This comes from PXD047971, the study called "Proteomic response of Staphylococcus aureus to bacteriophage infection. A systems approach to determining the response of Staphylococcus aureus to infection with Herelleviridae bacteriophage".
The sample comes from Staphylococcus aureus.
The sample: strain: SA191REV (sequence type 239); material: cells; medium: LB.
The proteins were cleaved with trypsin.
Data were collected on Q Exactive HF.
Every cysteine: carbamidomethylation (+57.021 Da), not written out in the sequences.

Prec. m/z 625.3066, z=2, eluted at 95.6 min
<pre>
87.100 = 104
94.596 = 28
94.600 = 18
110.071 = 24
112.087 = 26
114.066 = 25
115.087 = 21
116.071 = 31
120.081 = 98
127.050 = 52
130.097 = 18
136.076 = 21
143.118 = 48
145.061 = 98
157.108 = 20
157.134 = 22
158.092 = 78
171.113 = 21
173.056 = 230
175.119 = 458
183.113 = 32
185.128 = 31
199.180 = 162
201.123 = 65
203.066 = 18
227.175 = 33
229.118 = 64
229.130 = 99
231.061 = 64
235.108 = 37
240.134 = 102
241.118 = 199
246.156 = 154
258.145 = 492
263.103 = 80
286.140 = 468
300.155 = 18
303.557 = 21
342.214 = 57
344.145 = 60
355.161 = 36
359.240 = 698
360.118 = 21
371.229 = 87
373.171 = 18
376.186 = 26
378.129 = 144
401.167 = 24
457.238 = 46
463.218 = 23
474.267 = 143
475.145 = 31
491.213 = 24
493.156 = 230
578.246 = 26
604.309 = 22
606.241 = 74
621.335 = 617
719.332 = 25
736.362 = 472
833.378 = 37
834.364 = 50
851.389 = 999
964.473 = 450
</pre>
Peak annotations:
y1 +R	175.119
y2 +A	246.156
y3 +I	359.240
y4 +D	474.267
y5 +F	621.335
y6 +D	736.362
y7 +D	851.389
y8 +I	964.473
b2 +N(+0.98)G	173.056
b3 +L	286.140
y1-H2O	157.108
y1-NH3	158.092
y2-NH3	229.130
y3-NH3	342.214
y4-NH3	457.238
y5-NH3	604.309
y6-NH3	719.332
y7-H2O	833.378
y7-NH3	834.364
a2	145.061
a3	258.145
internal GL-CO	143.118
internal IA-CO	157.134
internal GL	171.113
internal IA	185.128
internal LI-CO	199.180
internal ID-CO	201.123
internal DD-CO	203.066
internal LI	227.175
internal ID	229.118
internal DD	231.061
internal DF-CO	235.108
internal DF	263.103
internal DIA	300.155
internal IDD	344.145
internal FDI	376.186
internal DDF	378.129
internal IDDF	491.213
internal DDFD	493.156
imm. R-NH3	112.087
imm. F	120.081
Peptide matches:
1. N(+0.98)GLIDDFDIAR [99%]
Chemical formula: C54H84N14O20 | Calculated mass: 1248.5986 Da | Precursor error: +0.0 ppm | Share of listed intensity explained: 87% | Backbone bonds with an ion: 9 of 10 | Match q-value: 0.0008 | Protein match: Cell division protein FtsA (ftsA, P63764) | Location: 43-53 | Neutral mass: 1248.599 Da | Residues whose order the peaks leave open: N1-G2